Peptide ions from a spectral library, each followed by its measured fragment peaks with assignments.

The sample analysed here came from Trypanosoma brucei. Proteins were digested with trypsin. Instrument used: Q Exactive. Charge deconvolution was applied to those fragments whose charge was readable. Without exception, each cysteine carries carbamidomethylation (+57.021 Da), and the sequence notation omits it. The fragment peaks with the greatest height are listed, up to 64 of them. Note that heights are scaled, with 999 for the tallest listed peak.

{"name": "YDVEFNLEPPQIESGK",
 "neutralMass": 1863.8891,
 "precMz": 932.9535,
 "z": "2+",
 "masses": [101.07, 102.06, 120.08, 129.10, 136.08, 147.11, 159.09, 183.08, 187.11, 200.14, 228.13, 229.12, 238.02, 246.14, 261.12, 262.12, 279.10, 291.17, 315.17, 323.17, 340.19, 344.14, 349.93, 375.20, 378.17, 389.18, 420.21, 436.25, 486.23, 506.26, 507.20, 565.30, 619.63, 635.30, 652.33, 715.37, 727.36, 758.40, 837.44, 855.46, 901.45, 928.95, 966.49, 967.48, 984.49, 1097.58, 1857.87],
 "heights": [12, 12, 23, 14, 157, 15, 23, 16, 18, 12, 43, 64, 11, 30, 20, 23, 123, 57, 13, 27, 12, 12, 13, 13, 16, 21, 24, 31, 12, 15, 13, 35, 14, 12, 29, 14, 27, 72, 29, 999, 14, 125, 71, 21, 81, 39, 221],
 "ion": ["immonium Q", "immonium E", "immonium F", "y1-H2O+", "immonium Y", "y1+", "", "", "y2-NH3+", "internal NL-CO", "internal NL", "internal VE", "", "", "", "internal FN", "b2+", "y3+", "", "internal PPQ", "internal LEP", "internal DVE", "", "internal FNL", "b3+", "", "y4+", "internal PPQI", "", "", "b4+", "internal PPQIE", "", "", "internal PPQIES", "", "", "y7+", "y8-H2O+", "y8+", "", "", "y9-H2O+", "y9-NH3+", "y9+", "y10+", ""]}
Match confidence: 99%

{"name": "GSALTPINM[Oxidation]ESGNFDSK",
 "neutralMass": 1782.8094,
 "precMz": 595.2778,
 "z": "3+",
 "masses": [101.07, 102.06, 110.07, 120.08, 129.07, 129.10, 130.09, 133.06, 136.08, 138.06, 143.12, 145.06, 147.11, 153.07, 157.13, 171.08, 171.11, 173.13, 175.12, 183.15, 185.13, 185.16, 187.11, 187.14, 198.09, 201.12, 204.09, 207.11, 211.14, 215.14, 216.10, 226.08, 226.12, 228.13, 234.14, 239.09, 244.09, 248.16, 285.01, 299.06, 299.14, 340.16, 355.07, 356.07, 492.28, 580.28, 617.33, 637.31, 645.80, 667.31, 713.38, 730.40, 754.34, 765.36, 827.46, 865.37, 883.37, 940.53, 1080.46, 1086.58, 1144.44, 1187.70, 1189.69, 1354.60],
 "heights": [63, 74, 95, 418, 121, 427, 152, 154, 171, 89, 140, 57, 263, 59, 145, 52, 107, 47, 122, 179, 94, 54, 41, 44, 219, 47, 61, 47, 82, 63, 143, 56, 84, 44, 213, 65, 403, 92, 172, 102, 49, 77, 200, 449, 55, 60, 174, 241, 49, 74, 182, 55, 159, 103, 94, 43, 73, 65, 68, 104, 63, 999, 428, 130],
 "ion": ["", "immonium E", "", "immonium F", "", "y1-H2O+", "y1-NH3+", "", "", "", "", "b2+", "y1+", "", "", "", "", "", "", "", "", "", "", "", "b3-H2O+", "", "", "", "", "", "b3+", "", "", "", "y2+", "", "", "", "", "", "", "", "", "", "", "", "", "", "", "y6+", "", "", "y7+", "", "", "y8-H2O+", "y8+", "", "y10-CH4SO+", "", "", "", "", "y12+"]}
Match confidence: 99%

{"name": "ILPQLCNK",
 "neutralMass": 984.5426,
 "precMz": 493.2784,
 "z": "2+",
 "masses": [101.07, 102.06, 110.07, 115.09, 120.08, 129.07, 129.10, 130.05, 130.09, 131.12, 136.08, 145.10, 147.08, 147.11, 155.08, 157.13, 169.13, 173.09, 173.13, 175.07, 175.12, 185.09, 197.13, 198.12, 199.18, 201.09, 201.12, 219.15, 225.12, 226.12, 227.18, 244.17, 247.13, 261.16, 274.12, 298.18, 332.19, 339.20, 386.15, 403.23, 404.16, 421.19, 428.25, 499.23, 534.27, 576.32, 614.26, 615.31, 631.29, 644.32, 645.30, 662.33, 675.87, 676.38, 724.40, 728.40, 742.36, 744.43, 759.38, 784.39, 788.46, 811.42, 872.48, 1251.67],
 "heights": [22, 44, 48, 33, 52, 14, 127, 14, 42, 22, 76, 16, 16, 70, 16, 23, 30, 30, 17, 16, 40, 14, 25, 29, 319, 14, 20, 18, 14, 162, 76, 46, 14, 49, 18, 15, 18, 78, 15, 17, 20, 86, 37, 39, 215, 37, 24, 14, 23, 20, 72, 108, 18, 24, 24, 26, 121, 41, 999, 18, 13, 37, 27, 78],
 "ion": ["immonium Q", "", "", "", "", "", "y1-H2O+", "", "y1-NH3+", "", "", "", "", "y1+", "", "", "", "", "", "", "", "", "", "internal PQ-CO", "a2+", "", "", "", "", "internal PQ", "b2+", "", "", "y2+", "internal LC", "", "", "internal LPQ", "", "", "y3-NH3+", "y3+", "", "internal PQLC", "y4+", "", "", "", "", "", "y5-NH3+", "y5+", "", "", "", "", "y6-NH3+", "", "y6+", "", "", "", "", ""]}
Match confidence: 99%

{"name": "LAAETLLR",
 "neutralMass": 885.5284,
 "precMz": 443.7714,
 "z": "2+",
 "masses": [102.06, 110.07, 115.09, 120.08, 129.10, 130.09, 136.08, 141.10, 143.08, 145.10, 147.11, 156.08, 157.13, 158.09, 169.13, 173.09, 175.12, 185.13, 185.16, 199.18, 201.09, 213.16, 215.14, 227.18, 233.16, 256.17, 271.18, 284.12, 286.18, 288.20, 302.14, 397.21, 401.29, 487.27, 499.30, 502.34, 503.27, 544.27, 545.30, 602.34, 613.37, 628.34, 631.38, 658.39, 673.30, 684.40, 702.41, 715.42, 755.44, 773.45, 786.40, 787.42],
 "heights": [26, 32, 23, 66, 32, 12, 25, 25, 32, 17, 13, 15, 457, 15, 11, 61, 162, 353, 51, 45, 51, 16, 16, 25, 20, 46, 27, 28, 14, 38, 28, 17, 39, 41, 16, 308, 24, 22, 30, 18, 40, 30, 219, 70, 19, 68, 999, 16, 18, 536, 20, 15],
 "ion": ["immonium E", "", "internal AA-CO", "", "", "", "", "", "internal AA", "", "", "", "a2+", "y1-NH3+", "", "internal AE-CO", "y1+", "b2+", "", "internal LL-CO", "internal AE", "", "internal TL", "internal LL", "", "b3+", "y2-NH3+", "internal AET-H2O", "", "y2+", "internal AET", "", "y3+", "", "", "y4+", "", "", "", "", "y5-H2O+", "", "y5+", "", "", "y6-H2O+", "y6+", "", "y7-H2O+", "y7+", "", ""]}
Match confidence: 99%